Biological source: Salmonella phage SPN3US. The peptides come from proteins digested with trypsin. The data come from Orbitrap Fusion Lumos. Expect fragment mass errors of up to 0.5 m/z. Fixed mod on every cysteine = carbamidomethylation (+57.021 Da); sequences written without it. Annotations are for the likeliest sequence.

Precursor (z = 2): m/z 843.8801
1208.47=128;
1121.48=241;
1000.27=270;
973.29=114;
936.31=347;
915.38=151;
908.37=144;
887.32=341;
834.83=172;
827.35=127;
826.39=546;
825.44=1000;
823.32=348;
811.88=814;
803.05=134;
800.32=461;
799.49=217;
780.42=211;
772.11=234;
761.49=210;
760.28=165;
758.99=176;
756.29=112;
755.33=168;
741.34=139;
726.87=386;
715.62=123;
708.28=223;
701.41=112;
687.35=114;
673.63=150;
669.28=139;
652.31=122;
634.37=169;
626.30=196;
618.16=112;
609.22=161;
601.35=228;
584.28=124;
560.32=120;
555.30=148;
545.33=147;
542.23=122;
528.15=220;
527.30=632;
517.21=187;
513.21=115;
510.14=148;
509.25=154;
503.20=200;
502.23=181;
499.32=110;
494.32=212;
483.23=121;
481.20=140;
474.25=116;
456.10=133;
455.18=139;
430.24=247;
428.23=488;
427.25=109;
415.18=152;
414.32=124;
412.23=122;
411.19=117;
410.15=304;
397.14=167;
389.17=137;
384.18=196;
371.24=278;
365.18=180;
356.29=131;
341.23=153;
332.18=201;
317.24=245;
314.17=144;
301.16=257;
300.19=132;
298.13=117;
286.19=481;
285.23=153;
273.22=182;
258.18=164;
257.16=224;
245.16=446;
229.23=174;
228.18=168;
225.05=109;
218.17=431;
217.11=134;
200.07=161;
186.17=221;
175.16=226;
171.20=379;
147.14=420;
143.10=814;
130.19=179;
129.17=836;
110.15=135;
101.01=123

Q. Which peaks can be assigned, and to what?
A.
* 147.14 = y1 +K
* 218.17 = y2 +A
* 365.18 = y3 +M[Oxidation]
* 494.32 = y4 +E
* 609.22 = y5 +D
* 887.32 = y7 +DY
* 1000.27 = y8 +I
* 701.41 = y12 2+
* 758.99 = y13 2+ +D
* 171.20 = b2 +GI
* 286.19 = b3 +D
* 415.18 = b4 +E
* 502.23 = b5 +S
* 687.35 = b7 +GK
* 800.32 = b8 +I
* 915.38 = b9 +D
* 129.17 = y1-H2O
* 200.07 = y2-H2O
* 755.33 = y6-NH3
* 397.14 = b4-H2O
* 669.28 = b7-H2O
* 143.10 = a2
* 474.25 = a5
* 834.83 = p-H2O 2+

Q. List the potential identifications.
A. GIDESGKIDYDEM[Oxidation]AK, 0.99

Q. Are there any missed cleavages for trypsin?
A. Missed sites: 1, after K7.

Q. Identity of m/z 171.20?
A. Ion: b2. m/z: 171.20. Corresponds to the first 2 residues (GI), charge 1+.

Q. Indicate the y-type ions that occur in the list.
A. y1, y2, y3, y4, y5, y7, y8, y12 and y13.